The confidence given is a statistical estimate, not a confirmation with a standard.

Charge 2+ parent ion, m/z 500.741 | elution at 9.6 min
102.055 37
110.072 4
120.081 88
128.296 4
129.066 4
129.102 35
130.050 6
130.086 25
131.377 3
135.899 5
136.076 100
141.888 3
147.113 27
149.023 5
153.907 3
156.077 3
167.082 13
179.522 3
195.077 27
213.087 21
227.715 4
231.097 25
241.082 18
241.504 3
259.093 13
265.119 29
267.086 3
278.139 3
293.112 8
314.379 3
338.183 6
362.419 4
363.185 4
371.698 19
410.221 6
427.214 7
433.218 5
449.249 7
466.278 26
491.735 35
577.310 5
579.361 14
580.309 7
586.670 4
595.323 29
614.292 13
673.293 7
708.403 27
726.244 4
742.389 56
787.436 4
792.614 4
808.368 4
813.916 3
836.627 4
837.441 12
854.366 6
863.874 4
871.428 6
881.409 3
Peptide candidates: {"EEFERYK": 0.99}
Modified residues: none; Chemical formula: C45H65N11O15; Calculated mass: 999.4662 Da; Matched intensity: 67%; Protein: GRIP and coiled-coil domain-containing protein 1 (Gcc1, Q9D4H2); Protein positions: 490-496; Protein's organism: Mus musculus
Explained peaks: 136.08: immonium Y; 120.08: immonium F; 742.39: y5; 102.06: a1; 491.74: prec-H2O^2+; 129.10: y1-H2O; 595.32: y4; 147.11: y1; 466.28: y3; 130.09: y1-NH3; 231.10: a2; 371.70: y5^2+; 241.08: b2-H2O; 259.09: b2; 427.21: y6-H2O^2+; 449.25: y3-NH3; 673.29: b5-H2O; 854.37: b6; 871.43: y6; 577.31: y4-H2O; 433.22: int FER; 363.19: y5-NH3^2+

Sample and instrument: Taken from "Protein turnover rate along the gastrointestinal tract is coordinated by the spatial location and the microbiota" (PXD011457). Organism of origin: Mus musculus. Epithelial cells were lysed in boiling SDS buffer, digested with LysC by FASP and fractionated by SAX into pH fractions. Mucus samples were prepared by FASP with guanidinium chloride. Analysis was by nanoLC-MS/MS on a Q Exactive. Sample details: fraction: SAX fraction pH 3. Fragmentation technique: HCD.